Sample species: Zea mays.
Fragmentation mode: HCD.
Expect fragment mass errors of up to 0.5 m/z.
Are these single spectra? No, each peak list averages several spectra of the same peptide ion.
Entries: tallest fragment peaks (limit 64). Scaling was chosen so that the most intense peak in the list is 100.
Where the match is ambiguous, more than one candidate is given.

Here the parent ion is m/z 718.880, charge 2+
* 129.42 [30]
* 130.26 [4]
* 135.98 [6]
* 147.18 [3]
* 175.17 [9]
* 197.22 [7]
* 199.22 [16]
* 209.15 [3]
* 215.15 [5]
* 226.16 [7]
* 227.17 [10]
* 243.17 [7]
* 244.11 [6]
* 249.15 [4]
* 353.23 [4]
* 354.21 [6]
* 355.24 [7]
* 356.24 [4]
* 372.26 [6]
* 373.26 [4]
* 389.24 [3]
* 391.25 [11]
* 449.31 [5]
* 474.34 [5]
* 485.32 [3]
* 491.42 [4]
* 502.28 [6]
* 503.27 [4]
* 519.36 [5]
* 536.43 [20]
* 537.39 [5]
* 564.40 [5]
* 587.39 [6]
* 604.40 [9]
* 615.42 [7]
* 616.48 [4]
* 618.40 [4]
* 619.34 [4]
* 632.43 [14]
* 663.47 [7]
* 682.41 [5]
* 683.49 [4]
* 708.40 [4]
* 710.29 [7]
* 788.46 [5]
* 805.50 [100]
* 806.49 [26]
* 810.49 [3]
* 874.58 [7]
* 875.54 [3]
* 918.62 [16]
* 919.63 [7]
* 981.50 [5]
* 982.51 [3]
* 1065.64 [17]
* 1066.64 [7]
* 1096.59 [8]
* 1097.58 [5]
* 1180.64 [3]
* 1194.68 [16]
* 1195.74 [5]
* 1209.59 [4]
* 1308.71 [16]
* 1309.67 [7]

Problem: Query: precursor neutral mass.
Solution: 1435.745 Da, where the mass equals 2 times (m/z − 1.00728).

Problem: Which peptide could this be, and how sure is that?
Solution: KNEFIPGDFTLR
Reliability: very high, 99%
Also possible: none

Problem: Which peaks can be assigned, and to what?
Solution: {"y1": 175.17, "a2": 215.15, "b2-NH3": 226.16, "b2": 243.17, "b3-H2O": 354.21, "b3-NH3": 355.24, "y3": 389.24, "b4-NH3": 502.28, "y4": 536.43, "y4 iso1": 537.39, "a5": 604.40, "b5-NH3": 615.42, "b5": 632.43, "y6": 708.40, "y7-NH3": 788.46, "y7": 805.50, "y7 iso1": 806.49, "y8": 918.62, "y8 iso1": 919.63, "y9": 1065.64, "y9 iso1": 1066.64, "y10": 1194.68, "y10 iso1": 1195.74, "y11": 1308.71, "y11 iso1": 1309.67}